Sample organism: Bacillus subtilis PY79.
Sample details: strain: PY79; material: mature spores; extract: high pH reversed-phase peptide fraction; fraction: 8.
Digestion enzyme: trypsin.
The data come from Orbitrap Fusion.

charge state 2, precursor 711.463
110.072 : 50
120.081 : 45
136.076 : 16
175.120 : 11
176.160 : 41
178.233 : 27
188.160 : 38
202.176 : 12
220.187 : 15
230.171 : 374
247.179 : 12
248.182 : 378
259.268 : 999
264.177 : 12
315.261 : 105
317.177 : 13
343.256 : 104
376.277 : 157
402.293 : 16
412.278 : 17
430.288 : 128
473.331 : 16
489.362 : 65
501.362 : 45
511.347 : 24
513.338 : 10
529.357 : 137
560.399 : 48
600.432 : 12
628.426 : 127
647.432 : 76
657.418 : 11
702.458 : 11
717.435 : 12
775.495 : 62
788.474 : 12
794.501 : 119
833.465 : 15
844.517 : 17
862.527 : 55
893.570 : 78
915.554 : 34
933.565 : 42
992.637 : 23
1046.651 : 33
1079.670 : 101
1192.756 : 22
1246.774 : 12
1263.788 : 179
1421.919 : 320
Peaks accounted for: {"376.277": "y1 +K(+229.16)", "489.362": "y2 +L", "560.399": "y3 +A", "647.432": "y4 +S", "794.501": "y5 +F", "893.570": "y6 +V", "992.637": "y7 +V", "1079.670": "y8 +S", "343.256": "b1 +(+229.16)-I", "430.288": "b2 +S", "529.357": "b3 +V", "628.426": "b4 +V", "775.495": "b5 +F", "862.527": "b6 +S", "933.565": "b7 +A", "1046.651": "b8 +L", "412.278": "b2-H2O", "511.347": "b3-H2O", "844.517": "b6-H2O", "915.554": "b7-H2O", "315.261": "a1", "402.293": "a2", "501.362": "a3", "600.432": "a4", "702.458": "precursor-H2O(2+)", "1421.919": "precursor", "120.081": "imm. F", "230.171": "intact tag"}
Peptide matches:
1) (+229.16)-ISVVFSALK(+229.16), confident, 99%
Monoisotopic mass: 1420.9059 Da
Intensity explained: 55%
Cleavages seen: 8 of 8
Neutral mass: 1420.911 Da